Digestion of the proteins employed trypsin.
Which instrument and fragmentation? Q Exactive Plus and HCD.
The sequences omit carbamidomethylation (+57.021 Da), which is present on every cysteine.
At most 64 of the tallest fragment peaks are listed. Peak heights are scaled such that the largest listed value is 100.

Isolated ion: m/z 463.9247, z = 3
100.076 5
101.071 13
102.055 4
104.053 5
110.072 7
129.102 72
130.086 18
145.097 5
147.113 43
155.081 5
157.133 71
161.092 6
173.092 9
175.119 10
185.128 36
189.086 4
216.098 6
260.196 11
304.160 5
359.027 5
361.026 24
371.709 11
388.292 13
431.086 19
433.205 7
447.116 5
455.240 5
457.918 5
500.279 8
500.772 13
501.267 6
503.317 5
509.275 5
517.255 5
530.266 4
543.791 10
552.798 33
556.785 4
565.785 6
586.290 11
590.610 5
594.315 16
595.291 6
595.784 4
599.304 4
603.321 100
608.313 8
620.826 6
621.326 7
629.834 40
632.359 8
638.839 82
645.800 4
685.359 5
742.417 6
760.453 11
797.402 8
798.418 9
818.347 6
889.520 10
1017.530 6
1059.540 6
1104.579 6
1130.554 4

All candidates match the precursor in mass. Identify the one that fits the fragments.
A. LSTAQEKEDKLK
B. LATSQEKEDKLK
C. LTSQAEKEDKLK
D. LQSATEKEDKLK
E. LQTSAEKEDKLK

B
b and y ions matched in the spectrum: 11 for A, 15 for B, 10 for C, 10 for D and 10 for E.

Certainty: confident
Identified fragments: 101.07: Imm-Q | 102.06: Imm-E | 129.10: y1-H2O+ | 130.09: y1-NH3+ | 145.10: int AT-CO | 147.11: y1+ | 155.08: int AT-H2O | 157.13: a2+ | 161.09: int TS-CO | 173.09: int AT | 185.13: b2+ | 189.09: int TS | 216.10: int SQ | 260.20: y2+ | 388.29: y3+ | 457.92: prec-H2O+++ | 500.28: y8-H2O++ | 500.77: y8-NH3++ | 501.27: b5+ | 503.32: y4+ | 509.28: y8++ | 543.79: y9-H2O++ | 552.80: y9++ | 556.79: b10-H2O++ | 565.79: b10++ | 594.32: y10-H2O++ | 603.32: y10++ | 629.83: y11-H2O++ | 632.36: y5+ | 638.84: y11++ | 760.45: y6+ | 1104.58: y9+ | 1130.55: b10+